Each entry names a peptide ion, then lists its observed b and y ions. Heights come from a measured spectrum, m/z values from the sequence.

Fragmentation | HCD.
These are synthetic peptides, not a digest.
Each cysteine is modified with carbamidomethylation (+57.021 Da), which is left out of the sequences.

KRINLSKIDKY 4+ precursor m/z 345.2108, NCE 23
182.081 | 33.3 y1
269.647 | 33.3 y4^2+
377.211 | 50.0 y6^2+
417.247 | 100.0 y10^3+
420.774 | 33.3 b7^2+
425.203 | 66.7 y3
433.753 | 33.3 y7^2+
538.287 | 33.3 y4

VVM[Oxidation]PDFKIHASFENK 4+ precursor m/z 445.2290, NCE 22
147.113 | 2.0 y1
199.144 | 13.0 b2
261.156 | 7.0 y2
346.180 | 11.0 b3
348.172 | 2.0 y6^2+
361.860 | 2.0 b9^3+
385.539 | 1.0 b10^3+
390.198 | 1.0 y3
407.552 | 39.0 y10^3+
416.701 | 2.0 y7^2+
473.243 | 4.0 y8^2+
478.245 | 17.0 y12^3+
506.587 | 7.0 b13^3+
527.257 | 100.0 y13^3+
537.267 | 5.0 y4
542.286 | 2.0 b9^2+
558.259 | 4.0 b5
560.280 | 45.0 y14^3+
610.825 | 7.0 y10^2+
624.299 | 6.0 y5
668.338 | 3.0 y11^2+
695.336 | 4.0 y6
716.865 | 61.0 y12^2+
832.395 | 1.0 y7

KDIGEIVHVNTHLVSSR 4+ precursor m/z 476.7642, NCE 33
175.119 | 100.0 y1
244.129 | 10.5 b2
262.151 | 9.3 y2
305.167 | 1.2 y8^3+
349.183 | 53.5 y3
349.701 | 11.6 y6^2+
357.213 | 7.0 b3
378.219 | 10.5 b7^2+
383.876 | 16.3 y10^3+
400.225 | 7.0 y7^2+
416.898 | 5.8 y11^3+
446.748 | 9.3 b8^2+
448.251 | 83.8 y4
454.593 | 3.5 y12^3+
457.246 | 9.3 y8^2+
486.268 | 2.3 b13^3+
496.282 | 3.5 b9^2+
497.607 | 1.2 y13^3+
506.780 | 16.3 y9^2+
516.615 | 4.7 y14^3+
543.277 | 12.8 b5
553.304 | 8.1 b10^2+
554.309 | 4.7 y15^3+
561.336 | 47.7 y5
575.310 | 44.2 y10^2+
577.313 | 2.3 b16^3+
592.651 | 3.5 y16^3+
603.828 | 3.5 b11^2+
624.844 | 9.3 y11^2+
656.361 | 10.5 b6
672.357 | 5.8 b12^2+
681.386 | 5.8 y12^2+
698.394 | 10.5 y6
755.430 | 14.0 b7
774.418 | 12.8 y14^2+
799.442 | 5.8 y7
913.485 | 22.1 y8

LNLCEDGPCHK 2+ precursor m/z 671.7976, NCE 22
147.113 | 14.0 y1
228.134 | 76.0 b2
284.172 | 13.0 y2
341.218 | 30.0 b3
501.249 | 10.0 b4
501.692 | 14.0 y8^2+
541.255 | 14.0 y4
558.234 | 100.0 y9^2+
598.277 | 84.0 y5
598.745 | 5.0 b10^2+
615.255 | 56.0 y10^2+
630.292 | 13.0 b5
713.304 | 35.0 y6
745.319 | 41.0 b6
802.340 | 4.0 b7
842.346 | 37.0 y7
1002.377 | 62.0 y8
1059.423 | 4.0 b9
1115.461 | 45.0 y9
1196.482 | 13.0 b10

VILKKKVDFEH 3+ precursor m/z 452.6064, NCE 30
156.077 | 46.0 y1
213.160 | 24.0 b2
285.119 | 4.0 y2
355.768 | 4.0 b6^2+
387.693 | 2.0 y6^2+
405.302 | 3.0 b7^2+
432.188 | 11.0 y3
451.740 | 13.0 y7^2+
515.788 | 36.0 y8^2+
547.215 | 11.0 y4
572.330 | 100.0 y9^2+
600.871 | 4.0 b10^2+
628.872 | 39.0 y10^2+
646.283 | 12.0 y5
710.529 | 2.0 b6
774.378 | 13.0 y6
902.473 | 19.0 y7
1030.568 | 3.0 y8

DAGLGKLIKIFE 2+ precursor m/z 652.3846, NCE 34
148.060 | 16.2 y1
187.071 | 25.0 b2
244.093 | 72.1 b3
295.129 | 100.0 y2
357.177 | 14.7 b4
408.213 | 5.9 y3
414.198 | 8.8 b5
445.789 | 1.5 y7^2+
448.782 | 1.5 b9^2+
474.300 | 5.9 y8^2+
505.324 | 25.0 b10^2+
530.842 | 7.4 y9^2+
536.308 | 20.6 y4
542.293 | 7.4 b6
559.353 | 23.5 y10^2+
578.858 | 14.7 b11^2+
594.871 | 14.7 y11^2+
649.392 | 10.3 y5
655.377 | 25.0 b7
762.476 | 8.8 y6
768.461 | 32.3 b8
890.571 | 4.4 y7
896.556 | 13.2 b9
947.592 | 20.6 y8
1009.640 | 22.1 b10
1117.698 | 2.9 y10

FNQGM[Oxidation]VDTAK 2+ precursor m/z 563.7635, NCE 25
147.113 | 13.0 y1
218.150 | 11.0 y2
262.119 | 88.0 b2
319.198 | 23.0 y3
390.177 | 26.0 b3
433.208 | 36.0 y8^2+
434.225 | 30.0 y4
447.199 | 3.0 b4
490.229 | 51.0 y9^2+
533.293 | 26.0 y5
594.234 | 4.0 b5
680.328 | 13.0 y6
693.302 | 2.0 b6
737.350 | 100.0 y7
808.329 | 4.0 b7
865.408 | 69.0 y8
909.377 | 2.0 b8
979.451 | 11.0 y9

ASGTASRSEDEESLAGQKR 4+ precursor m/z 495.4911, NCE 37
159.076 | 23.0 b2
175.119 | 17.0 y1
244.651 | 6.0 y4^2+
280.169 | 19.0 y5^2+
303.214 | 5.0 y2
336.711 | 9.0 y6^2+
380.227 | 10.0 y7^2+
431.272 | 5.0 y3
444.749 | 3.0 y8^2+
488.294 | 57.0 y4
509.270 | 2.0 y9^2+
531.261 | 4.0 y14^3+
554.940 | 4.0 y15^3+
559.331 | 100.0 y5
588.622 | 2.0 y16^3+
607.629 | 4.0 y17^3+
631.305 | 2.0 y11^2+
636.640 | 2.0 y18^3+
672.415 | 26.0 y6
759.447 | 32.0 y7
796.387 | 6.0 y14^2+
831.906 | 11.0 y15^2+
882.430 | 2.0 y16^2+
888.490 | 7.0 y8
910.940 | 1.0 y17^2+
1017.532 | 2.0 y9

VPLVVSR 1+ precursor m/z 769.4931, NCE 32
175.119 | 54.0 y1
197.128 | 14.0 b2
262.151 | 13.0 y2
310.213 | 100.0 b3
361.219 | 8.0 y3
409.281 | 96.0 b4
508.349 | 44.0 b5

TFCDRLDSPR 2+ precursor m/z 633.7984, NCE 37
175.119 | 35.0 y1
249.123 | 11.0 b2
272.172 | 16.0 y2
359.204 | 100.0 y3
372.212 | 43.0 y6^2+
409.154 | 2.0 b3
429.725 | 5.0 y7^2+
474.231 | 11.0 y4
509.740 | 4.0 y8^2+
524.181 | 1.0 b4
583.275 | 4.0 y9^2+
587.315 | 16.0 y5
680.282 | 9.0 b5
743.416 | 1.0 y6
793.366 | 3.0 b6
908.393 | 72.0 b7
995.425 | 11.0 b8
1092.478 | 2.0 b9

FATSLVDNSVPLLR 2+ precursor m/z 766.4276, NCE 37
175.119 | 34.0 y1
219.113 | 54.0 b2
288.203 | 7.0 y2
320.160 | 15.0 b3
401.287 | 3.0 y3
407.193 | 4.0 b4
498.340 | 98.0 y4
520.277 | 4.0 b5
597.408 | 19.0 y5
684.440 | 27.0 y6
798.483 | 77.0 y7
913.510 | 100.0 y8
1012.579 | 91.0 y9
1125.663 | 25.0 y10
1212.695 | 23.0 y11
1313.742 | 13.0 y12
1384.779 | 3.0 y13